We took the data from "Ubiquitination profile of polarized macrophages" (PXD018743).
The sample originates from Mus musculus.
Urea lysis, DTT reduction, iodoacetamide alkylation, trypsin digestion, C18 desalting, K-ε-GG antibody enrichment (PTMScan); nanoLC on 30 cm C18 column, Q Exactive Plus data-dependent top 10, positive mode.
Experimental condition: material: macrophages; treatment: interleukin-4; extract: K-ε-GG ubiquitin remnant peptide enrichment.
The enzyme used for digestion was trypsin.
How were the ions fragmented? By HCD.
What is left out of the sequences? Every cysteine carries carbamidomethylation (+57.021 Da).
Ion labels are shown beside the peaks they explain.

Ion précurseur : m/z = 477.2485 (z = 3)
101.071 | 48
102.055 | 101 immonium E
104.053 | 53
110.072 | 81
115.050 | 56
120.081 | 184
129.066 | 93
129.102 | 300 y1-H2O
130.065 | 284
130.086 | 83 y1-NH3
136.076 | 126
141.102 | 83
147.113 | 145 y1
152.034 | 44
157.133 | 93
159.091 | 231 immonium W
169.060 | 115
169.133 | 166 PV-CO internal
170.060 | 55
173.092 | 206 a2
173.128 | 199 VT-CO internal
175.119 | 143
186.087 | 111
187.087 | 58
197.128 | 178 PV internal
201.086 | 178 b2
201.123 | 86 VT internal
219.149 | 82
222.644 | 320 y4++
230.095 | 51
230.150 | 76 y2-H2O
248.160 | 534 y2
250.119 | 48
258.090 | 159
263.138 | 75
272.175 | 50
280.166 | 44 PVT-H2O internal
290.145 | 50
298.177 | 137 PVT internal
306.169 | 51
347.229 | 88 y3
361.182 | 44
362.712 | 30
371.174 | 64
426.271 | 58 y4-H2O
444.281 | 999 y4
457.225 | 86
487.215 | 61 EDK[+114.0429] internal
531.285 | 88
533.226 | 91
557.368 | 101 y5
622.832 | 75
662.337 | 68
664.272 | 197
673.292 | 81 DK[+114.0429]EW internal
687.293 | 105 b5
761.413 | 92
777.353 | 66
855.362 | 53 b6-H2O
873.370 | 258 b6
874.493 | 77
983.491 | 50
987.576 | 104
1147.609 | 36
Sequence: AEDK[+114.0429]EWIPVTK
Match confidence: 0.99
Mods: a diglycine remnant of ubiquitin on K4
Chemical formula: C64H100N16O21
Monoisotopic mass: 1428.7249 Da
Mass error: -0.9 ppm
Bonds covered: 7 of 10
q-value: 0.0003
Measured neutral mass: 1428.724 Da
Residues whose order the peaks leave open: A1-E2, D3-E5